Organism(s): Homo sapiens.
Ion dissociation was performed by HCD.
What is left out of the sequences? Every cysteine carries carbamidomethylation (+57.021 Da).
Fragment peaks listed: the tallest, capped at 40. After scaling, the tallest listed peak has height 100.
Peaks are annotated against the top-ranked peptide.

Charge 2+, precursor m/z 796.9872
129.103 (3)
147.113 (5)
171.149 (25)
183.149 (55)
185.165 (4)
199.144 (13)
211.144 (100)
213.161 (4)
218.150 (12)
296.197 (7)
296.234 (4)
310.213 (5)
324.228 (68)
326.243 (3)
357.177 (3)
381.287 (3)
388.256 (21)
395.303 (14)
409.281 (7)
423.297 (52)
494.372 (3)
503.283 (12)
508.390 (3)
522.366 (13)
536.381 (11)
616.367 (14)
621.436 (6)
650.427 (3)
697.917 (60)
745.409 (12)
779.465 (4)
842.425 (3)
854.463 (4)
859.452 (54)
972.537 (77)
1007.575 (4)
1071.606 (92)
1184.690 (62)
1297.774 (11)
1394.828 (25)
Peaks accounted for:
ion	m/z
y1	147.113
y2	218.150
y4	388.256
y5	503.283
y6	616.367
y7	745.409
y8	859.452
y9	972.537
y10	1071.606
y11	1184.690
y12	1297.774
y13	1394.828
y13++	697.917
b2	199.144
b3	296.197
b4	409.281
b5	522.366
b6	621.436
y1-H2O	129.103
y8-NH3	842.425
a2	171.149
a4	381.287
a5	494.372
internal PL-CO	183.149
internal IV-CO	185.165
internal PL	211.144
internal IV	213.161
internal VPL	310.213
internal PLI	324.228
internal LIV	326.243
internal INE	357.177
internal VPLI	423.297
internal PLIVI	536.381
internal PLIVIN	650.427
Proposed peptide: VVPLIVINELDGLAK (almost certain)
Calculated mass: 1591.9549 Da | Precursor mass error: +3.1 ppm | Matched intensity: 96% | Bond coverage: 12 of 14 | From protein: Telomerase-binding protein EST1A (SMG6, Q86US8)